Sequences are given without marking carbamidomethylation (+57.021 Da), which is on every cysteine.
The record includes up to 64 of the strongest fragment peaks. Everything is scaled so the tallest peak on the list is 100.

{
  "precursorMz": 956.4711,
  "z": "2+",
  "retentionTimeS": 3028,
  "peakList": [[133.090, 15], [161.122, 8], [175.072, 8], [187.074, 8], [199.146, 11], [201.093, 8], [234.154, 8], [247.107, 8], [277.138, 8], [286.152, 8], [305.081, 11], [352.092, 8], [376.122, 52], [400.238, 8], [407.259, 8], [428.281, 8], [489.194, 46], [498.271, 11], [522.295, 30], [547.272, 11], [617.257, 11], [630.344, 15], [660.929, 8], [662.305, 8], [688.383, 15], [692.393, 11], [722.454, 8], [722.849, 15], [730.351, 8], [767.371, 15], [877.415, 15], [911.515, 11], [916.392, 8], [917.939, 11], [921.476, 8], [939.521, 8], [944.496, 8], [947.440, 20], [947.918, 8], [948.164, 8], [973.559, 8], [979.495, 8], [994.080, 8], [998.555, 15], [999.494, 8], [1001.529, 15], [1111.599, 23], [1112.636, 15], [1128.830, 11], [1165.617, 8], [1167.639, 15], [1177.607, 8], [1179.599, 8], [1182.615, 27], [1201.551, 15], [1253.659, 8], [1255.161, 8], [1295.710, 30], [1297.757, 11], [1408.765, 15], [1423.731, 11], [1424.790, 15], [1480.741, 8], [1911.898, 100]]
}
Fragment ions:
407.259 → y3 +LFK
522.295 → y4 +D
692.393 → y6 +AV
1111.599 → y10
1182.615 → y11 +A
1295.710 → y12 +L
1423.731 → y13 +Q
305.081 → b2 +[Acetyl]-M[Oxidation]D
376.122 → b3 +A
489.194 → b4 +L
617.257 → b5 +Q
730.351 → b6 +L
Peptide candidates:
1) [Acetyl]-M[Oxidation]DALQLANSAFAVDLFK - 90%
PTMs: acetylation on the N-terminus and oxidation on M1; Chemical formula: C86H134N20O27S; Monoisotopic mass: 1910.9448 Da; Precursor mass error: -9.0 ppm; Explained intensity: 30%; Cleavages seen: 9 of 16; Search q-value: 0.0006; Source protein: Serpin B5 (SERPINB5, P36952); Position in protein: 1-17

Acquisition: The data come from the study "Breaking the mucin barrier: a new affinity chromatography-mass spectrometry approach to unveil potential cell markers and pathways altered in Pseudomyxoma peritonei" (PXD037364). The study's record names Homo sapiens and Trypanosoma cruzi cruzi. Mucin homogenised, Con A then albumin/IgG depletion columns, acetone precipitation, EasyPep trypsin digestion; nanoLC on TripleTOF 6600+, pooled DDA runs for spectral library, samples by SWATH DIA. The sample was digested using trypsin. MS used: TripleTOF 6600.